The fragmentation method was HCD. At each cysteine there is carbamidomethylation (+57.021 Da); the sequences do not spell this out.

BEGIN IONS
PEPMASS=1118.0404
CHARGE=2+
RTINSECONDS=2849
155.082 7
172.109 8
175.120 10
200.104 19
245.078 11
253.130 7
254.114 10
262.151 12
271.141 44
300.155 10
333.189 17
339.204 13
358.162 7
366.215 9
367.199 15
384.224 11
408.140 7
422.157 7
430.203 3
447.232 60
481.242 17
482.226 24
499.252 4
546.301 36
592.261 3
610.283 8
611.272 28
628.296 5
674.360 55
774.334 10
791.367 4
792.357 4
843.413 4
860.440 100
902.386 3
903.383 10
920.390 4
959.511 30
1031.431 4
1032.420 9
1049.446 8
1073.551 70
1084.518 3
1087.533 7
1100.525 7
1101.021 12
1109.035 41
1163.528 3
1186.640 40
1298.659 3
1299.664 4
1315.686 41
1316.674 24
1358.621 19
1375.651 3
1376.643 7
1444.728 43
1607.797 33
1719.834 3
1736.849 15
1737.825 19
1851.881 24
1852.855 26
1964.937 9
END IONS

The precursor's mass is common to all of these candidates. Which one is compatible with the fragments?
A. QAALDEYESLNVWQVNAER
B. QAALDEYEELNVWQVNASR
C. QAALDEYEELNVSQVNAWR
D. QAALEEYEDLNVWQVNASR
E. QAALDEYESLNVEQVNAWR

B, namely QAALDEYEELNVWQVNASR.

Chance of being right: 99%
Ions assigned: 860.440 -> y7 | 1073.551 -> y9 | 447.232 -> y4 | 674.360 -> y6 | 271.141 -> b3 | 1444.728 -> y12 | 1315.686 -> y11 | 1109.035 -> prec-H2O²⁺ | 1186.640 -> y10 | 546.301 -> y5 | 1607.797 -> y13 | 959.511 -> y8 | 611.272 -> b6-NH3 | 482.226 -> b5-NH3 | 200.104 -> b2 | 1358.621 -> b12-NH3 | 481.242 -> b5-H2O | 333.189 -> y3 | 1736.849 -> y14 | 367.199 -> b4-NH3 | 262.151 -> y2 | 384.224 -> b4 | 245.078 -> internal DE | 300.155 -> internal ALD | 254.114 -> b3-NH3 | 774.334 -> b7-NH3 | 903.383 -> b8-NH3 | 175.120 -> y1 | 1964.937 -> y16 | 1032.420 -> b9-NH3 | 366.215 -> b4-H2O | 1049.446 -> b9 | 172.109 -> a2 | 610.283 -> b6-H2O | 358.162 -> internal LDE | 253.130 -> b3-H2O | 422.157 -> internal EYE | 408.140 -> internal DEY | 628.296 -> b6 | 499.252 -> b5 | 843.413 -> y7-NH3 | 1031.431 -> b9-H2O | 791.367 -> b7 | 1299.664 -> y11-NH3 isotope | 1298.659 -> y11-NH3 | 902.386 -> b8-H2O | 430.203 -> y4-NH3 | 1375.651 -> b12